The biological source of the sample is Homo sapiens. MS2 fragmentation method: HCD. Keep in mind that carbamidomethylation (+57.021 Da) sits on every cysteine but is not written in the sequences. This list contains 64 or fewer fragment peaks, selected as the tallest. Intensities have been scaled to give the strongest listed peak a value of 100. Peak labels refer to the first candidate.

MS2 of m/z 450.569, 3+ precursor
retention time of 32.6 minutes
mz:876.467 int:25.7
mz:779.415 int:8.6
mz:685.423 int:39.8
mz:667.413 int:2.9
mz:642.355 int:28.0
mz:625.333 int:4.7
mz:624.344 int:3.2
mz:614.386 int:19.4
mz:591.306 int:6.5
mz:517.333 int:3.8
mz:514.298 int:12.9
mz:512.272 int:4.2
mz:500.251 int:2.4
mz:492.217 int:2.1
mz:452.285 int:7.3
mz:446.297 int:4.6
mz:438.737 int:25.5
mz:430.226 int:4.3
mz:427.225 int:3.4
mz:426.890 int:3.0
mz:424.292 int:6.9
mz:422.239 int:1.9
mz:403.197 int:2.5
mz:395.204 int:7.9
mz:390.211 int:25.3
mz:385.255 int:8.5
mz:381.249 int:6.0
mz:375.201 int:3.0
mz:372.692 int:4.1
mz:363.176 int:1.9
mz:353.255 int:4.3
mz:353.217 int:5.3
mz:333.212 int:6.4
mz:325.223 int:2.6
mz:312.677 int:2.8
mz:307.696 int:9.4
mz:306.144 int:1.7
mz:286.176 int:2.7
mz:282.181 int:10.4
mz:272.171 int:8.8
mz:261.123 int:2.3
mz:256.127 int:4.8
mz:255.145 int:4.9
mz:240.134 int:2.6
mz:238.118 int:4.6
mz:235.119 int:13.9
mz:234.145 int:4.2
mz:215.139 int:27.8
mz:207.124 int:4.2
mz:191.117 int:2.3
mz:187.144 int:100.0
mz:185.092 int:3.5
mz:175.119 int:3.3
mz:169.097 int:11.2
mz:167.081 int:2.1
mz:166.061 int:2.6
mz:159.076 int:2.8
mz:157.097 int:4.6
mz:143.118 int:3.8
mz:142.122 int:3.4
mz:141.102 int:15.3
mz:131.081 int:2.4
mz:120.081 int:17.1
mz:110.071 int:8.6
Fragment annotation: y1 +R = 175.119 | y2 +P = 272.171 | y3 +L = 385.255 | y4 +E = 514.298 | y5 +Q = 642.355 | y6 +H = 779.415 | y6 2+ = 390.211 | y7 +P = 876.467 | y7 2+ = 438.737 | y8 2+ +F = 512.272 | y10 2+ +SA = 591.306 | y11 3+ +P = 426.890 | b2 +AP = 169.097 | b3 +S = 256.127 | y2-NH3 = 255.145 | y5-H2O = 624.344 | y5-NH3 = 625.333 | y5-H2O 2+ = 312.677 | y7-NH3 2+ = 430.226 | b3-H2O = 238.118 | a2 = 141.102 | SA-CO internal = 131.081 | PS-CO internal = 157.097 | SA internal = 159.076 | PS-H2O internal = 167.081 | PS internal = 185.092 | PH-CO internal = 207.124 | PH internal = 235.119 | SAF internal = 306.144 | PHQ internal = 363.176 | PSAF internal = 403.197 | PHQE internal = 492.217 | PSAFP internal = 500.251 | H immonium = 110.071 | F immonium = 120.081 | y11 3+ iso1 = 427.225
Shortlist: {"APSAFPHQELPR": "99%"}
PTMs: none | Monoisotopic mass: 1348.6888 Da | Bond coverage: 11 of 11 | Source protein: Lck-interacting transmembrane adapter 1 (LIME1, Q9H400) | Position in protein: 116-127 | Observed mass: 1348.685 Da